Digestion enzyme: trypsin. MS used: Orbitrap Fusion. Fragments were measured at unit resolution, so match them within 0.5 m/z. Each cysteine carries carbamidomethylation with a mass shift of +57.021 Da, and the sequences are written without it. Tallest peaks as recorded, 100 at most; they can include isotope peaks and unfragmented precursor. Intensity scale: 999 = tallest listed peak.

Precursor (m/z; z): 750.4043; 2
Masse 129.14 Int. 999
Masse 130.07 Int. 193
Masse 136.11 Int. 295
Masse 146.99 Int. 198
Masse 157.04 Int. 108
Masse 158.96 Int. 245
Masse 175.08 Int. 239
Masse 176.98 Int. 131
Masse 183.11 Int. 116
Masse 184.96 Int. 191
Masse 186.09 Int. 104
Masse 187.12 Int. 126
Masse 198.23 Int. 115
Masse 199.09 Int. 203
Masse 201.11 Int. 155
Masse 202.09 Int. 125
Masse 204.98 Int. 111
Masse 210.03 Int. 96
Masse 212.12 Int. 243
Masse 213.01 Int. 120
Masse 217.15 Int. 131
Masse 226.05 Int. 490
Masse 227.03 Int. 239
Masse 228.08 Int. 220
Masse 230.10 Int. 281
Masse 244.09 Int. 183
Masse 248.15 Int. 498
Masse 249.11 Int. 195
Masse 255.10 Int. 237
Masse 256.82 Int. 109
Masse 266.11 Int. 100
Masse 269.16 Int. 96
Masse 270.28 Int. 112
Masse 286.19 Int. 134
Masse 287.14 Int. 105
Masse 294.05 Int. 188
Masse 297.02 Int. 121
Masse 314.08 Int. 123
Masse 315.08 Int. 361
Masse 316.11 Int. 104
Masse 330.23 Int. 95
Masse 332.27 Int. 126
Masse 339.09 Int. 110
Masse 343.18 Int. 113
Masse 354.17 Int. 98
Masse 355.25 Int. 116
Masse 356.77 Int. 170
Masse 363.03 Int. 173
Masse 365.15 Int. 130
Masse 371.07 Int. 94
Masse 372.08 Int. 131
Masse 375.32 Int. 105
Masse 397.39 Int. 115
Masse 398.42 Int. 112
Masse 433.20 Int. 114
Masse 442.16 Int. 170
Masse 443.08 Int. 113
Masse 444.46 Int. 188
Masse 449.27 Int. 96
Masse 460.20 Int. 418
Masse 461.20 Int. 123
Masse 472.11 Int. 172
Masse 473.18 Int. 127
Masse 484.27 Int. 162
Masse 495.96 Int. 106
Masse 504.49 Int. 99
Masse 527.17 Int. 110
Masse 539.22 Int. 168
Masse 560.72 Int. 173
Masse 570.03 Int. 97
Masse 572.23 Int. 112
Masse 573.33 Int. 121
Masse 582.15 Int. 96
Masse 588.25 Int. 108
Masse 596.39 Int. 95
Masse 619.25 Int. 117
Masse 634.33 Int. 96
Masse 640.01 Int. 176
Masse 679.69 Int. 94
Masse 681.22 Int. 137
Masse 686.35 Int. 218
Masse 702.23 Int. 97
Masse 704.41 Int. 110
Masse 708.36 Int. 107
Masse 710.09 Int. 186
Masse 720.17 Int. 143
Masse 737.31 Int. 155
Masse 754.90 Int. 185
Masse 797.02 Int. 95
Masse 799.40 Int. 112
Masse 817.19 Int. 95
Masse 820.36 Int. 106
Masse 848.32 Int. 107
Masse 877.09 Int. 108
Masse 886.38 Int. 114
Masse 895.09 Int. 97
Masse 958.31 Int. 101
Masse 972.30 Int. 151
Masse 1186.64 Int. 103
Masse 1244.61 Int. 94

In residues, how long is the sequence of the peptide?
It has 13 residues.

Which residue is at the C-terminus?
It is lysine (K).

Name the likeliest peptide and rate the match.
1) DKAEELLQLPDTK - 98%

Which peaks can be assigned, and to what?
y1-H2O at 129.14, y2 at 248.15, b2-H2O at 226.05, y4 at 460.20, b3 at 315.08, y2-H2O at 230.10, b6 at 686.35, y1 at 146.99, b2 at 244.09, y3 at 363.03, y4-H2O at 442.16, y4 M+1 at 461.20, b3-H2O at 297.02, y5 at 573.33, b7 at 799.40

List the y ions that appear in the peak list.
y1, y2, y3, y4 and y5.

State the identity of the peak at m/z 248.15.
That's y2 at m/z 248.15, in other words the last 2 residues (TK), charge 1+.

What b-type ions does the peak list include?
b2, b3, b6 and b7.

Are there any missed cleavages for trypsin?
Missed cleavage count: 1; located after K2.